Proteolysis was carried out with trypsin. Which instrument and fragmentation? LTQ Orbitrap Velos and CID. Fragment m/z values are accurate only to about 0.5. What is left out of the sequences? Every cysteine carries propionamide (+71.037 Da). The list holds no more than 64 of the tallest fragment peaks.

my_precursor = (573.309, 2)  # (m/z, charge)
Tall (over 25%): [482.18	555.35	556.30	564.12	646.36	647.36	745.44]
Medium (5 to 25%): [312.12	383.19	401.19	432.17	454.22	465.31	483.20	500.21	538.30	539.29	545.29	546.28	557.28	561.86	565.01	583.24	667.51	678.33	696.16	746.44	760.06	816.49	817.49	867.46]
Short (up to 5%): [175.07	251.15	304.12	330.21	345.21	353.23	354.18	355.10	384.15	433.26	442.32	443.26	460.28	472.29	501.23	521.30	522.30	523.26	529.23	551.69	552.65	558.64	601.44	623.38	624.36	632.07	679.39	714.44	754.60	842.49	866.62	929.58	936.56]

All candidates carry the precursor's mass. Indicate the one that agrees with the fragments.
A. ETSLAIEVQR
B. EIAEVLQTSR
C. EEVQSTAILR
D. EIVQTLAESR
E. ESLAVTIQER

Choice E, ESLAVTIQER. Per candidate, the matched b and y ions number 1 for A, 2 for B, 5 for C, 1 for D and 15 for E.

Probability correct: 99%
Annotation: y1 = 175.07, y2 = 304.12, b3-18 = 312.12, b3 = 330.21, b4-18 = 383.19, b4-18+i = 384.15, b4 = 401.19, y3 = 432.17, y3+i = 433.26, y8^2 = 465.31, a5 = 472.29, b5-18 = 482.18, b5-18+i = 483.20, b5 = 500.21, b5+i = 501.23, y4 = 545.29, y4+i = 546.28, precursor-18^2 = 564.12, b6-18 = 583.24, b6 = 601.44, y5 = 646.36, y5+i = 647.36, b7 = 714.44, y6 = 745.44, y6+i = 746.44, y7 = 816.49, y7+i = 817.49, b8 = 842.49, y8 = 929.58